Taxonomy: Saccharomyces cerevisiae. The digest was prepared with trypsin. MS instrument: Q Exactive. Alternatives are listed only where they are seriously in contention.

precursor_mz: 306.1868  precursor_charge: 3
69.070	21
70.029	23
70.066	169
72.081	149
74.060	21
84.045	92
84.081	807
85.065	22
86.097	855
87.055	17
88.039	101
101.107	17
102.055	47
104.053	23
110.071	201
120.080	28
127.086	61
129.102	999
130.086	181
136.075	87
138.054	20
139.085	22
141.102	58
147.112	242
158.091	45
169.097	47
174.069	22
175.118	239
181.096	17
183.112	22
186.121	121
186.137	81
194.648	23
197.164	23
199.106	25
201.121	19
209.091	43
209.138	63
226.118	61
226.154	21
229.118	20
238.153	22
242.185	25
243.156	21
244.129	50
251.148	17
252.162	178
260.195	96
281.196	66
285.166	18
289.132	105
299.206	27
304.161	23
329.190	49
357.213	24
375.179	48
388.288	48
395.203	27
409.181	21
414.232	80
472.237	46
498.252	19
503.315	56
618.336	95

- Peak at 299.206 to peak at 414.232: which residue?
  For a gap of 115.026, the match is aspartate (D), with residue mass 115.027.

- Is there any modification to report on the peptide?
  Nope.

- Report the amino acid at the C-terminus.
  The residue is lysine (K).

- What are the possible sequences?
  GKLDDKIK (confident, 99%)

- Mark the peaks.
  y1-H2O 129.102 | imm(L/I) 86.097 | imm(K-NH3) 84.081 | y1 147.112 | y1-NH3 130.086 | y4++ 252.162 | b2 186.121 | imm(D) 88.039 | y2 260.195 | y5 618.336 | y3-NH3++ 186.137 | b4 414.232 | b3-H2O 281.196 | b3-H2O++ 141.102 | y4 503.315 | y3 388.288 | b2-NH3 169.097 | internal KLDD 472.237 | b3 299.206 | b4-NH3++ 199.106 | y2-H2O 242.185 | y6-H2O++ 357.213 | y3++ 194.648 | y1++ 74.060 | y4-H2O++ 243.156 | imm(K) 101.107

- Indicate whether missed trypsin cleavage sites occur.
  2, namely after K2 and K6.